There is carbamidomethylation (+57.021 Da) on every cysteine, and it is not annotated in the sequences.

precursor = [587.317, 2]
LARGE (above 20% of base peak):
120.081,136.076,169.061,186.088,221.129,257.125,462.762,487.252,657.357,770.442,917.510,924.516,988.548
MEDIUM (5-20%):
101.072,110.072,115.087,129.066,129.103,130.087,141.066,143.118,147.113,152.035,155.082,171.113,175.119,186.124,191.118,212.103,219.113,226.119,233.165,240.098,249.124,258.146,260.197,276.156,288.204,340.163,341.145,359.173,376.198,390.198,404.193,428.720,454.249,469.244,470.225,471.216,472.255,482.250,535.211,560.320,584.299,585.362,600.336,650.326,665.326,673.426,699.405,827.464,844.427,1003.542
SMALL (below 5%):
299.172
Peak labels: 147.113 is y1+ +K | 276.156 is y2+ +E | 390.198 is y3+ +N | 487.252 is y4+ +P | 600.336 is y5+ +L | 657.357 is y6+ +G | 770.442 is y7+ +I | 917.510 is y8+ +F | 988.548 is y9+ +A | 186.088 is b2+ +GQ | 257.125 is b3+ +A | 404.193 is b4+ +F | 129.103 is y1-H2O+ | 130.087 is y1-NH3+ | 258.146 is y2-H2O+ | 469.244 is y4-H2O+ | 470.225 is y4-NH3+ | 169.061 is b2-NH3+ | 240.098 is b3-NH3+ | 376.198 is a4+ | 143.118 is IG-CO internal | 171.113 is IG internal | 191.118 is AF-CO internal | 212.103 is PN internal | 219.113 is AF internal | 341.145 is PNE internal | 101.072 is imm(Q) | 120.081 is imm(F)
Ranking:
#1 GQAFIGLPNEK (prob. 0.99)
Mods: none; Intensity explained: 57%; Protein match: RNA-binding region-containing protein 3 (RNPC3, Q96LT9); Protein positions: 467-477; Order taken from the database: G1-Q2

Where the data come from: Organism(s): Homo sapiens. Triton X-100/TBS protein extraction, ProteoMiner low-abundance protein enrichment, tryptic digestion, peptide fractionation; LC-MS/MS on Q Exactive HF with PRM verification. Sample details: material: kidney tissue; method: LC-MS/MS, Q Exactive HF. The enzyme used for digestion was trypsin. Acquired with HCD fragmentation.